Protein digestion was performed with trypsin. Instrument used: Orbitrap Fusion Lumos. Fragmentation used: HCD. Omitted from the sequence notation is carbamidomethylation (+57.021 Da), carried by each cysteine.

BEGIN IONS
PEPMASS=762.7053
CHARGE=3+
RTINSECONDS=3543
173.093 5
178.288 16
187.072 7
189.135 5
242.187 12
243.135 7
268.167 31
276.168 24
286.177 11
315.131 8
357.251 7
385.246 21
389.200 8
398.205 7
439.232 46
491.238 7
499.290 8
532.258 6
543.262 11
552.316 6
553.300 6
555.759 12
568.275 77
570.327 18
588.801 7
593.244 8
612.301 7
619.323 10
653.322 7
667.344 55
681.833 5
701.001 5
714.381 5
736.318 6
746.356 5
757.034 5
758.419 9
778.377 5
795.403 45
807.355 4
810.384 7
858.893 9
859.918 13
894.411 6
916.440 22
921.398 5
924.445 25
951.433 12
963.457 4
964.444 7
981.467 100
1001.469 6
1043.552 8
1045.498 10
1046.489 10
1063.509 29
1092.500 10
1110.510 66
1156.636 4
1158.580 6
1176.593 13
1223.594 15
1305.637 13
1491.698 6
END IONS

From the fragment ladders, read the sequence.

For the precursor at m/z 762.7053 in charge state 3+, the neutral mass is 2285.094 Da.

From a start of water plus a proton (19.018), the y ions read from the C-terminal end:
y ion 189.135: +170.117 = a gap that may be A + V, or G + L/I (this step gives no order)
y ion 276.168: +87.033 = S
y ion 439.232: +163.064 = Y
y ion 568.275: +129.043 = E
y ion 667.344: +99.069 = V
y ion 795.403: +128.059 = Q
y ion 924.445: +129.042 = E
y ion 981.467: +57.022 = G
y ion 1110.510: +129.043 = E
y ion 1223.594: +113.084 = L/I
Subtracting the last y ion from MH+: 1062.51 = a gap of unknown composition

b fragments, read from the N-terminus, starting with one proton (1.007):
b2 173.093: +172.086 = a gap that may be A + T (this step gives no order)
b3 286.177: +113.084 = L/I
b4 385.246: +99.069 = V
b5 499.290: +114.044 = N
b6 570.327: +71.037 = A
b8 714.381: +144.054 = a gap that may be G + S (this step gives no order)
b10 916.440: +202.059 = a gap that may be A + M, or D + S (this step gives no order)
b11 1063.509: +147.069 = F
b12 1176.593: +113.084 = L/I
b13 1305.637: +129.044 = E
b ion 1491.698: +186.061 = a gap that may be W, or A + D, or E + G (this step gives no order)

That gives <172.086>LVNA<144.054><202.059>FLEGEQVEYS<170.117>; these steps do not settle the rest. Leu and Ile weigh the same, so both are written L.

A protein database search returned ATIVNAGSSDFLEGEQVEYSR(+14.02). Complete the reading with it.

172.086 = AT (calculated 172.085)
144.054 = GS (calculated 144.053)
202.059 = SD (calculated 202.059)
170.117 = R(+14.02) (calculated 170.117)
The whole peptide comes to 2285.081 Da, against 2285.094 measured.

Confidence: 0.90
Identified fragments: 173.093 b2; 187.072 internal EG; 189.135 y1; 243.135 internal LE; 268.167 b3-H2O; 276.168 y2; 286.177 b3; 315.131 internal GEQ; 357.251 a4; 385.246 b4; 389.200 y6-H2O^2; 398.205 y6^2; 439.232 y3; 491.238 y8^2; 499.290 b5; 552.316 b6-H2O; 553.300 b6-NH3; 555.759 y9^2; 568.275 y4; 570.327 b6; 612.301 y10^2; 667.344 y5; 714.381 b8; 757.034 precursor-NH3^3; 778.377 y6-NH3; 795.403 y6; 858.893 y15^2; 894.411 y16^2; 916.440 b10; 924.445 y7; 951.433 y17^2; 963.457 y8-H2O; 964.444 y8-NH3; 981.467 y8; 1045.498 b11-H2O; 1046.489 b11-NH3; 1063.509 b11; 1092.500 y9-H2O; 1110.510 y9; 1158.580 b12-H2O; 1176.593 b12; 1223.594 y10; 1305.637 b13; 1491.698 b15